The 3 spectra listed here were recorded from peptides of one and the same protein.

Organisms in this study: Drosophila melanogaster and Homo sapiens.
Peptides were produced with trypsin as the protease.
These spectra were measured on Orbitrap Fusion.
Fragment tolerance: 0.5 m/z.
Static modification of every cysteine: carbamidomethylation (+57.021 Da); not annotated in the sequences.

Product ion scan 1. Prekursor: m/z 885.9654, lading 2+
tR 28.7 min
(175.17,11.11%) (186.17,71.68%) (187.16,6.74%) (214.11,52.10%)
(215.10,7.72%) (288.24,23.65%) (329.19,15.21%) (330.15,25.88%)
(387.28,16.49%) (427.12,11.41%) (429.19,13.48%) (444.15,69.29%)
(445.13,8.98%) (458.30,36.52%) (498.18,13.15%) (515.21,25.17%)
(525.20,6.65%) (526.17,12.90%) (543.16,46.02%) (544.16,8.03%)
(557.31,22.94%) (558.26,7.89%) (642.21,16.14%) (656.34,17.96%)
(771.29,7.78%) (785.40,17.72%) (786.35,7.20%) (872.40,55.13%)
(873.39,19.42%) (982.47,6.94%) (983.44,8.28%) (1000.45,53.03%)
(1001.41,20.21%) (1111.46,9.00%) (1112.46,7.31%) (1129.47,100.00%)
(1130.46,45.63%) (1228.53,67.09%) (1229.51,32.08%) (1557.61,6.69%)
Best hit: NVDDVVEQSEVVAVLR 99%
Peak labels:
175.17: y1+
288.24: y2+
387.28: y3+
458.30: y4+
557.31: y5+
656.34: y6+
785.40: y7+
872.40: y8+
1000.45: y9+
1129.47: y10+
1228.53: y11+
1557.61: y14+
214.11: b2+
329.19: b3+
444.15: b4+
543.16: b5+
642.21: b6+
771.29: b7+
982.47: y9-H2O+
983.44: y9-NH3+
1111.46: y10-H2O+
427.12: b4-NH3+
525.20: b5-H2O+
526.17: b5-NH3+
186.17: a2+
515.21: a5+
445.13: b4+ isotope
544.16: b5+ isotope
558.26: y5+ isotope
786.35: y7+ isotope
873.39: y8+ isotope
1001.41: y9+ isotope
1130.46: y10+ isotope
1229.51: y11+ isotope

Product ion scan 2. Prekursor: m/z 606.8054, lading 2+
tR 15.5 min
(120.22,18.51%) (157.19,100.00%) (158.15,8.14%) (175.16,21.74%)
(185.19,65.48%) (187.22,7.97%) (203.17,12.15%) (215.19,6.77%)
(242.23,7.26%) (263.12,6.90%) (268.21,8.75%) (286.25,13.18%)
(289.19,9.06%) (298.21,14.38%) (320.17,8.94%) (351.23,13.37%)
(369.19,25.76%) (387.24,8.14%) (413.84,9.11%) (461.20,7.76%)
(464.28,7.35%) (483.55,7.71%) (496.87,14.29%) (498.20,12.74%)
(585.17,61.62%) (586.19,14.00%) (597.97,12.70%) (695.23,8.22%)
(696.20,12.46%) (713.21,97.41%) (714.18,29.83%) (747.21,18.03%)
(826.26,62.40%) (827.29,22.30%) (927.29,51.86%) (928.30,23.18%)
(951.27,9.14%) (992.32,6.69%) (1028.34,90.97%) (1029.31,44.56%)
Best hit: AITTLQSCYR 99%
Peak labels:
175.16: y1+
498.20: y3+
585.17: y4+
713.21: y5+
826.26: y6+
413.84: y6++
927.29: y7+
464.28: y7++
1028.34: y8+
185.19: b2+
286.25: b3+
387.24: b4+
320.17: y2-H2O+
695.23: y5-H2O+
696.20: y5-NH3+
268.21: b3-H2O+
369.19: b4-H2O+
157.19: a2+
597.97: parent-H2O++
586.19: y4+ isotope
714.18: y5+ isotope
827.29: y6+ isotope
928.30: y7+ isotope
1029.31: y8+ isotope

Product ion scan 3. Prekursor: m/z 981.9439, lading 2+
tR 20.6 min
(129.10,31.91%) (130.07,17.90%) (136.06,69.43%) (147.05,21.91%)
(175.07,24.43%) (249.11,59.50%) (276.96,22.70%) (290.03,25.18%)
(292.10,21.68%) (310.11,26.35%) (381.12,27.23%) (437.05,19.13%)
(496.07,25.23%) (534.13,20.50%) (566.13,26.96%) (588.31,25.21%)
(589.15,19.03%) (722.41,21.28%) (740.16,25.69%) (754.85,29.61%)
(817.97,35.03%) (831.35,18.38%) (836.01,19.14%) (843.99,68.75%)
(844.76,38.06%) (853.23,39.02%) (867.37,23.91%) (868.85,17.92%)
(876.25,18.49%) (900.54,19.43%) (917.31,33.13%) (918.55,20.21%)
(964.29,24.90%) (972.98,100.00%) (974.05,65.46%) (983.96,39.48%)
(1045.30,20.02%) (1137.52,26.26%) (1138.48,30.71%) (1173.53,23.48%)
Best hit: YICEMEGVKIEDDAYK 99%
Peak labels:
147.05: y1+
310.11: y2+
381.12: y3+
496.07: y4+
740.16: y6+
853.23: y7+
1137.52: y10+
843.99: y14++
900.54: y15++
276.96: b2+
437.05: b3+
566.13: b4+
129.10: y1-H2O+
292.10: y2-H2O+
754.85: y13-H2O++
964.29: b8-H2O+
249.11: a2+
972.98: parent-H2O++

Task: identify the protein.
Replication factor C subunit 2 (Rfc37, Q9VX15, Drosophila melanogaster).

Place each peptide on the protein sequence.
NVDDVVEQSEVVAVLR (40-55), YICEMEGVKIEDDAYK (204-219), AITTLQSCYR (232-241).

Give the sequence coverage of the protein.
They cover 12% of the protein, 42 of its 353 residues.